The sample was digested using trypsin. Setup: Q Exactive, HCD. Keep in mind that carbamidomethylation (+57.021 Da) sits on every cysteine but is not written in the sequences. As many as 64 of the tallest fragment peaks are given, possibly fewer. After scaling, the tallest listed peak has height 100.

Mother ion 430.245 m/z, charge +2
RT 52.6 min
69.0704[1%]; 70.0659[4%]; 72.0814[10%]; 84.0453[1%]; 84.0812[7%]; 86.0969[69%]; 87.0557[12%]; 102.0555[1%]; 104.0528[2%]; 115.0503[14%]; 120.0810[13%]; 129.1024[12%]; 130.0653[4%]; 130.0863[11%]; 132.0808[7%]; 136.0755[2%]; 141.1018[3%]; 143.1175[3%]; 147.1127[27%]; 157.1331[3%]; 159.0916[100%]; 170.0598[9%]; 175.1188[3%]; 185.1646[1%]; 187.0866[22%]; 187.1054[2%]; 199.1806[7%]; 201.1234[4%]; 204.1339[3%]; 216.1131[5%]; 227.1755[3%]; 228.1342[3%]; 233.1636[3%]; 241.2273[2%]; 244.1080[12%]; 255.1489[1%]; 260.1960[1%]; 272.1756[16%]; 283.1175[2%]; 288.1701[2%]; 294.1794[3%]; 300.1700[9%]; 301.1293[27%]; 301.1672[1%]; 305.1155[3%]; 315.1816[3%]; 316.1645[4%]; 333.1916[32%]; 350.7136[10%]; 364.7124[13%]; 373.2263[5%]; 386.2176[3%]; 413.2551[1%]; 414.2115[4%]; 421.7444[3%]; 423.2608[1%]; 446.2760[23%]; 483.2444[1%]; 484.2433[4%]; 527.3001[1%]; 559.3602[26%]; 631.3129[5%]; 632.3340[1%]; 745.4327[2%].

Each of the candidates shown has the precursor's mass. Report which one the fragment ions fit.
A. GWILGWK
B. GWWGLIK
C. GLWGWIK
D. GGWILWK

The answer is GGWILWK, option D. How many b and y ions match? 4 for A, 3 for B, 4 for C and 10 for D.

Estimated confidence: 99%
Labelled peaks:
147.1127,y1+
333.1916,y2+
446.2760,y3+
559.3602,y4+
745.4327,y5+
373.2263,y5++
115.0503,b2+
301.1293,b3+
414.2115,b4+
527.3001,b5+
129.1024,y1-H2O+
130.0863,y1-NH3+
315.1816,y2-H2O+
316.1645,y2-NH3+
364.7124,y5-NH3++
283.1175,b3-H2O+
87.0557,a2+
386.2176,a4+
199.1806,internal IL-CO
216.1131,internal GW-CO
227.1755,internal IL
244.1080,internal GW
272.1756,internal WI-CO
300.1700,internal WI
413.2551,internal WIL
84.0812,immonium K-NH3
86.0969,immonium L/I
159.0916,immonium W